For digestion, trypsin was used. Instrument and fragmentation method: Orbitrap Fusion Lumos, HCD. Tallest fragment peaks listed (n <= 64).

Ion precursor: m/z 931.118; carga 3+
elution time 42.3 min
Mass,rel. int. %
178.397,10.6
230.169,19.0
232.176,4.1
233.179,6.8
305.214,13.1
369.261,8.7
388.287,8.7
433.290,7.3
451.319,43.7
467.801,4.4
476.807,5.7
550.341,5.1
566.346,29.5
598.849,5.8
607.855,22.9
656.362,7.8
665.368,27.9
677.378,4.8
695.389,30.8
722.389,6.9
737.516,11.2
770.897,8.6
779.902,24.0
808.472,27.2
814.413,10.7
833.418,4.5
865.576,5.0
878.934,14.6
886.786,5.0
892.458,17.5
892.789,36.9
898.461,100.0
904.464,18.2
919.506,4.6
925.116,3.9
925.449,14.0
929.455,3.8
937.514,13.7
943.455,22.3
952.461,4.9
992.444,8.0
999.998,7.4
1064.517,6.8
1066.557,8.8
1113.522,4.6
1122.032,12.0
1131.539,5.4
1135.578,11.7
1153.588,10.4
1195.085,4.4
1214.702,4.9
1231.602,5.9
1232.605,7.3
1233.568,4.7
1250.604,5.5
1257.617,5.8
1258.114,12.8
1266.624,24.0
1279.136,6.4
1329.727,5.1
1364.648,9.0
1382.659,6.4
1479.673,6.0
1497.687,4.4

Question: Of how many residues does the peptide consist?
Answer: A total of 15 residues.

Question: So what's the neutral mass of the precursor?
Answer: The calculation (m/z − 1.00728) × 3 returns 2790.332 Da.

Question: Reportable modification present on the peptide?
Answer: Yes. The peptide carries the following: a TMTpro tag on the N-terminus, a TMTpro tag on K1, phosphorylation on S9 and a TMTpro tag on K15.

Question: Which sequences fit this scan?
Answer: {"[TMTpro]-K[TMTpro]QSFDDNDS[Phospho]EELEDK[TMTpro]": 0.99}

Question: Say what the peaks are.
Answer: intact tag = 305.21 | b1++ = 369.26 | b2++ = 433.29 | y1+ = 451.32 | b3-H2O++ = 467.80 | b3++ = 476.81 | b4++ = 550.34 | y2+ = 566.35 | b5-H2O++ = 598.85 | b5++ = 607.86 | b6-H2O++ = 656.36 | b6++ = 665.37 | y3-H2O+ = 677.38 | y3+ = 695.39 | b7++ = 722.39 | b1+ = 737.52 | b8-H2O++ = 770.90 | b8++ = 779.90 | y4+ = 808.47 | b9-H3PO4++ = 814.41 | b2+ = 865.58 | b10-H3PO4++ = 878.93 | prec-H3PO4+++ = 898.46 | y5-H2O+ = 919.51 | prec-H2O+++ = 925.12 | prec-NH3+++ = 925.45 | y5+ = 937.51 | b11-H3PO4++ = 943.46 | b11++ = 992.44 | b12-H3PO4++ = 1000.00 | b13-H3PO4++ = 1064.52 | y6+ = 1066.56 | b14-H3PO4++ = 1122.03 | y7-H3PO4+ = 1135.58 | b5+ = 1214.70 | y8-H3PO4+ = 1250.60 | b6+ = 1329.73 | y9-H3PO4+ = 1364.65 | y10-H3PO4+ = 1479.67

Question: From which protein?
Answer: Eukaryotic translation initiation factor 5B (EIF5B, O60841), residues 105 to 119.

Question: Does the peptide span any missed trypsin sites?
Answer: Number missed: 1, directly after K1.

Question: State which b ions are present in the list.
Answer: b1, b2, b3, b4, b5, b6, b7, b8 and b11.

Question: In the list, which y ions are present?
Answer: y1, y2, y3, y4, y5 and y6.